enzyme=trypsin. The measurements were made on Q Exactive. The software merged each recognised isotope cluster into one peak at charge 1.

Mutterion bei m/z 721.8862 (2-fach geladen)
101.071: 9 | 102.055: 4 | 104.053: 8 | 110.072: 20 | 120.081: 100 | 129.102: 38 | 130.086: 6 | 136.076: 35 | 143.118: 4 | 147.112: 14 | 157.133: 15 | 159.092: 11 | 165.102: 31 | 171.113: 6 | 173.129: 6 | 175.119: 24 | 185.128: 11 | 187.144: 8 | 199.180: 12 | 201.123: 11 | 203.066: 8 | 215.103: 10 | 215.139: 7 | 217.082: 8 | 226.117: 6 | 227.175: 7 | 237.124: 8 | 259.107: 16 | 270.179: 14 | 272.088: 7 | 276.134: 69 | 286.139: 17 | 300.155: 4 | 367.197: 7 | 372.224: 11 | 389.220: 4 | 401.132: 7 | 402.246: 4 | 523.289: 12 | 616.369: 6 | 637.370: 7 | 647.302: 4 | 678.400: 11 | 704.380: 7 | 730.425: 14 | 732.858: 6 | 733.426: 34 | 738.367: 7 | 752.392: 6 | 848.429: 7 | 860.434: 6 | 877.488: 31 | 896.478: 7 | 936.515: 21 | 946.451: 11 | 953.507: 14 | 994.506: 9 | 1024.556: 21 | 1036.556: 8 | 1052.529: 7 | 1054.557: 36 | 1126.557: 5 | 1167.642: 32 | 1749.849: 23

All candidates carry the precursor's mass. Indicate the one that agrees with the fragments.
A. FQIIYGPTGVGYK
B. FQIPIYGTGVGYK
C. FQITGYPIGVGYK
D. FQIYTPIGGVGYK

Choice C, FQITGYPIGVGYK. b and y ions matched to peaks: 7 for A, 7 for B, 10 for C and 7 for D.

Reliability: 0.99
Peak identities: y1 at 147.112 | y3 at 367.197 | y5 at 523.289 | y7 at 733.426 | y8 at 896.478 | y9 at 953.507 | y10 at 1054.557 | y11 at 1167.642 | b2 at 276.134 | b3 at 389.220 | y1-18 at 129.102 | y1-17 at 130.086 | y10-18 at 1036.556 | b2-17 at 259.107 | IG-28 internal at 143.118 | IG internal at 171.113 | IT-28 internal at 187.144 | IT internal at 215.139 | IGV internal at 270.179 | imm Q at 101.071 | imm F at 120.081 | imm Y at 136.076